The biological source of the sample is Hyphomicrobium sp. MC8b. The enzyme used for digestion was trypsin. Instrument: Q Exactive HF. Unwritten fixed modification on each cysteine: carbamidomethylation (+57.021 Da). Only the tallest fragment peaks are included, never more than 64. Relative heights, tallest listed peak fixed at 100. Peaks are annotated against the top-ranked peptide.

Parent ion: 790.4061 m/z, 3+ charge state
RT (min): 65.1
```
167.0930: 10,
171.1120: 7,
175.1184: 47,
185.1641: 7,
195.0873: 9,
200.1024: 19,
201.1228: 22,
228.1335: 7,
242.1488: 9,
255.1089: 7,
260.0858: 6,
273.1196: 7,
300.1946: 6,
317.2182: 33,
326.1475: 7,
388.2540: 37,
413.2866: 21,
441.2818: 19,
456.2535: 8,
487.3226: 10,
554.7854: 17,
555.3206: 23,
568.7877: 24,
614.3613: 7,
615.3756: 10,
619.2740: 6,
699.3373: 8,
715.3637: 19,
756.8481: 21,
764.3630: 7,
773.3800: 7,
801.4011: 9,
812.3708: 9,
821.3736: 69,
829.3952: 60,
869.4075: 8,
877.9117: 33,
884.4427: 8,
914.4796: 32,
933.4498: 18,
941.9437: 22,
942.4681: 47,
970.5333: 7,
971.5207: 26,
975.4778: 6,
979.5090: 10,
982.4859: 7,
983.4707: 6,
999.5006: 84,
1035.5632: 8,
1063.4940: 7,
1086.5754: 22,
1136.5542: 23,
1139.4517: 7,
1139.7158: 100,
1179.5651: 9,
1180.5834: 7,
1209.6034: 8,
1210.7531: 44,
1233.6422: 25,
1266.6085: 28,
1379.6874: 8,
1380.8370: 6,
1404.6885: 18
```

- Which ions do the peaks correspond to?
  167.0930 internal GH-CO
171.1120 internal IG
195.0873 internal GH
228.1335 internal NI
242.1488 internal IQ
255.1089 b2-NH3
300.1946 y3-NH3
317.2182 y3
326.1475 b3-NH3
388.2540 y4
456.2535 b4
487.3226 y5
555.3206 b5
568.7877 b10^2
615.3756 y6
715.3637 b6
756.8481 b13^2
801.4011 a7
812.3708 b7-NH3
821.3736 b14^2
829.3952 b7
869.4075 b15-NH3^2
877.9117 b15^2
914.4796 a8
941.9437 b16^2
942.4681 b8
982.4859 b9-NH3
999.5006 b9
1086.5754 y10
1136.5542 b10
1233.6422 y11
1266.6085 b11-NH3

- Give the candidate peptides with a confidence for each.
  DRAIVCNIGHFDNEIQVAGLK
Match confidence: 99%